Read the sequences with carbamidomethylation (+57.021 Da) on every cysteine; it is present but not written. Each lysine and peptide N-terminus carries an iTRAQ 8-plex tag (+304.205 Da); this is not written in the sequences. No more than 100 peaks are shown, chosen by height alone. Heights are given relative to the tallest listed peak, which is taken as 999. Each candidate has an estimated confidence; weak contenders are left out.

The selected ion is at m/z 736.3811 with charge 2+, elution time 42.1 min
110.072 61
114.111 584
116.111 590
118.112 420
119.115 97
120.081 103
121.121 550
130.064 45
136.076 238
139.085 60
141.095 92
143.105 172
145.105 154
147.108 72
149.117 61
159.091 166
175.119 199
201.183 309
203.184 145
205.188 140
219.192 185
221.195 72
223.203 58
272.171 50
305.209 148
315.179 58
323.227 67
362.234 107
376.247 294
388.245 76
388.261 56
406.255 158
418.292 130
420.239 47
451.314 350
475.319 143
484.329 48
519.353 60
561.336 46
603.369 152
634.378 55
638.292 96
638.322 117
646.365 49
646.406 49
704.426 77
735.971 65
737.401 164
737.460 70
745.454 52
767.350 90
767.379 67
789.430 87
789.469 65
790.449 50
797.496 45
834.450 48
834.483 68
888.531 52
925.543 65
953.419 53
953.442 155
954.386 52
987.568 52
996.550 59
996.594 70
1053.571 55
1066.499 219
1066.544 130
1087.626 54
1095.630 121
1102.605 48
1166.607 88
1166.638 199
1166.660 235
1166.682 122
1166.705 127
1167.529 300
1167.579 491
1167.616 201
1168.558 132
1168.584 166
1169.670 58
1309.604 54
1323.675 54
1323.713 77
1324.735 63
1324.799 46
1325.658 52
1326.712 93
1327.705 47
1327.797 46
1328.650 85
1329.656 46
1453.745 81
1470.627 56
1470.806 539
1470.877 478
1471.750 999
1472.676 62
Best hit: TLWEFANMR
Chance of being right: 0.90
Alternatives: none
Chemical formula: C60[13C]7H102N17[15N]O17S | Calculated mass: 1470.7596 Da | Error: -8.1 ppm | Share of listed intensity explained: 25% | Taxon: Felis catus | Precursor neutral mass: 1470.748 Da
Matched peaks: 175.12 -> y1, 767.35 -> y6, 953.42 -> y7, 1066.50 -> y8, 406.26 -> b1, 519.35 -> b2, 834.48 -> b4, 1166.61 -> b7, 159.09 -> immonium W, 305.21 -> tag ion, 114.11 -> reporter, 116.11 -> reporter, 118.11 -> reporter, 119.12 -> reporter, 121.12 -> reporter

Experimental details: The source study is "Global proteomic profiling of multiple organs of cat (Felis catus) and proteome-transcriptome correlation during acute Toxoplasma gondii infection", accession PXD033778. The sample comes from Felis catus. Sample conditions: time: 7 days post-infection. Proteolytic enzyme: trypsin. For these measurements the instrument was TripleTOF 5600.